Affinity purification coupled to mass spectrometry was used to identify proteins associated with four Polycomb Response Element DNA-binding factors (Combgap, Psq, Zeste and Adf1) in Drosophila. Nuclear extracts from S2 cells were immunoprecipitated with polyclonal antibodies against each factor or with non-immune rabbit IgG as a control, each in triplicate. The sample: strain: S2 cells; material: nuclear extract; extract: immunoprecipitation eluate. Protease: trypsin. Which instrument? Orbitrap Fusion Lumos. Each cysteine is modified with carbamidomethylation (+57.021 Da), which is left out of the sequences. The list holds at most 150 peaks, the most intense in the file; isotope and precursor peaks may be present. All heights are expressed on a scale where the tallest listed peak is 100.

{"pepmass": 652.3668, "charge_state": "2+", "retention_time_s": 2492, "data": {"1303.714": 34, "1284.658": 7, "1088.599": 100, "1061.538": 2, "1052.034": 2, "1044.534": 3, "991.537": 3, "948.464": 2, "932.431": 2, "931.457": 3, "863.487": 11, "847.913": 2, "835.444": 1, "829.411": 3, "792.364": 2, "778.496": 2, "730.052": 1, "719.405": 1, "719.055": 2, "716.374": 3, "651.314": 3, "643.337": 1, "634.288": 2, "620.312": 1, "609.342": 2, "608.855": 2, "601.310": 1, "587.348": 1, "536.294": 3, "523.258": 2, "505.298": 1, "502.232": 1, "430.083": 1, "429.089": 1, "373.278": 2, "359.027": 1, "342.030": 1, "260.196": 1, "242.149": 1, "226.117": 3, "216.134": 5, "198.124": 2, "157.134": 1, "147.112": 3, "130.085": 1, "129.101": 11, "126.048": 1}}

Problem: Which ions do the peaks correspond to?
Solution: 1088.599 (y9) | 1303.714 (p) | 863.487 (y7) | 129.101 (y1-H2O) | 216.134 (b2) | 226.117 (int PQ) | 991.537 (y8) | 931.457 (b8) | 1044.534 (b9) | 147.112 (y1) | 536.294 (y9-NH3++) | 198.124 (b2-H2O) | 608.855 (y10++) | 373.278 (y3) | 502.232 (int PQFE) | 260.196 (y2) | 130.085 (y1-NH3)

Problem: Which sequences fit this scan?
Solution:
  SKPQFEVDIIK | 99%

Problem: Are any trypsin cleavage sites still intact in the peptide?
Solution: No.

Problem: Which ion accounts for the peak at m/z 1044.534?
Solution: The signal at m/z 1044.534 corresponds to b9, namely the first 9 residues (SKPQFEVDI), charge 1+.

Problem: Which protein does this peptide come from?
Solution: CG6459 protein (CG6459, A0APE4), residues 152 to 162 (shared; other genes: 1).